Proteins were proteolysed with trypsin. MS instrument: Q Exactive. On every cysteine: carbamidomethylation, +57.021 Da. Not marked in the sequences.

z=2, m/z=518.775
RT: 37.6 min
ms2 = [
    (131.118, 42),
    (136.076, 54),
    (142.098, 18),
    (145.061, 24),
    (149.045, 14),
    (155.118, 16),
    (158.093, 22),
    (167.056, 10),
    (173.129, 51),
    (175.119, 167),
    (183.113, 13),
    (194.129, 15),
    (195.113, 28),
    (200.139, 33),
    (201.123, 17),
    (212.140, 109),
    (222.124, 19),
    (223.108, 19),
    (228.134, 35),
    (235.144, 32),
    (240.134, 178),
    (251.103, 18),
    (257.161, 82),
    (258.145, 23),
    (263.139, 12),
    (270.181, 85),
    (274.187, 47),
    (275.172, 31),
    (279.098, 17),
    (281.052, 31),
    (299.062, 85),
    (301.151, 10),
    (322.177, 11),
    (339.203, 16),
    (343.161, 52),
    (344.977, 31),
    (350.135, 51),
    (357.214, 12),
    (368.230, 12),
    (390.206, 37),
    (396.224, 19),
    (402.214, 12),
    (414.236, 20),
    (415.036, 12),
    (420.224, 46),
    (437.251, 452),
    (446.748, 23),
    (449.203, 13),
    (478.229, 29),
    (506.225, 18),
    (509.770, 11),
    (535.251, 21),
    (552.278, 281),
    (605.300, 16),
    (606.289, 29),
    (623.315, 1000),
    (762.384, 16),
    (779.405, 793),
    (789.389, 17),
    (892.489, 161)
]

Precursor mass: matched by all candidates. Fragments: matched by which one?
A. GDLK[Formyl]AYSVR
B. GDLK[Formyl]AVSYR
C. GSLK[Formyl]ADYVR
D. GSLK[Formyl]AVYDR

The answer is C. Matching the b and y ions to the spectrum gives 2 for A, 1 for B, 12 for C and 10 for D.

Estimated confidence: highly likely, 90%
Peak assignments:
175.12 → y1
274.19 → y2
437.25 → y3
552.28 → y4
623.32 → y5
779.41 → y6
390.21 → y6²⁺
892.49 → y7
446.75 → y7²⁺
145.06 → b2
258.15 → b3
414.24 → b4
158.09 → y1-NH3
257.16 → y2-NH3
420.22 → y3-NH3
535.25 → y4-NH3
605.30 → y5-H2O
606.29 → y5-NH3
762.38 → y6-NH3
240.13 → b3-H2O
396.22 → b4-H2O
509.77 → prec-H2O²⁺
173.13 → int. SL-CO
183.11 → int. SL-H2O
200.14 → int. K[Formyl]A-CO
201.12 → int. SL
228.13 → int. K[Formyl]A
235.14 → int. YV-CO
251.10 → int. DY-CO
263.14 → int. YV
270.18 → int. LK[Formyl]
279.10 → int. DY
339.20 → int. SLK[Formyl]-H2O
343.16 → int. K[Formyl]AD
350.14 → int. ADY
357.21 → int. SLK[Formyl]
449.20 → int. ADYV
506.23 → int. K[Formyl]ADY
136.08 → imm. Y